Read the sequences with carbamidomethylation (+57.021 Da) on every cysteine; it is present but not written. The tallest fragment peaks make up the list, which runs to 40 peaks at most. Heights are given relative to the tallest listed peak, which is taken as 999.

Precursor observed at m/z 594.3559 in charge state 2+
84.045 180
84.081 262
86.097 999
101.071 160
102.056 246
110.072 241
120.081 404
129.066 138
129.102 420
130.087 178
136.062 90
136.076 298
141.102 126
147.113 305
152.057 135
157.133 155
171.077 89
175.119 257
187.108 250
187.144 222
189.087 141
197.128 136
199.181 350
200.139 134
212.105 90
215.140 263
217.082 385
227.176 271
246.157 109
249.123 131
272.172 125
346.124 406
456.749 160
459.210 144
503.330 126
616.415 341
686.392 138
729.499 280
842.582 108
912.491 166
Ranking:
* TDELIILSRK (99%)
Formula: C52H94N14O17; Error: +4.3 ppm; Bonds covered: 6 of 9; Protein: Thioredoxin domain-containing protein (txdc-12.2, Q9N5S7); Protein positions: 78-87; Organism: Caenorhabditis elegans
Peak annotations: imm. E-H2O 84.045 | imm. K-NH3 84.081 | imm. L/I 86.097 | imm. E 102.056 | y1-H2O 129.102 | y1-NH3 130.087 | y1 147.113 | a2 189.087 | b2 217.082 | b3 346.124 | b4 459.210 | y4 503.330 | y5 616.415 | y6 729.499 | y7 842.582

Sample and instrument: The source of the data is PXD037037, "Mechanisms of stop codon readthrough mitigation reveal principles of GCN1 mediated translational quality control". The study covers Caenorhabditis elegans and Homo sapiens. The protease used was trypsin. Tandem mass spectra were obtained on Q Exactive HF by means of HCD fragmentation.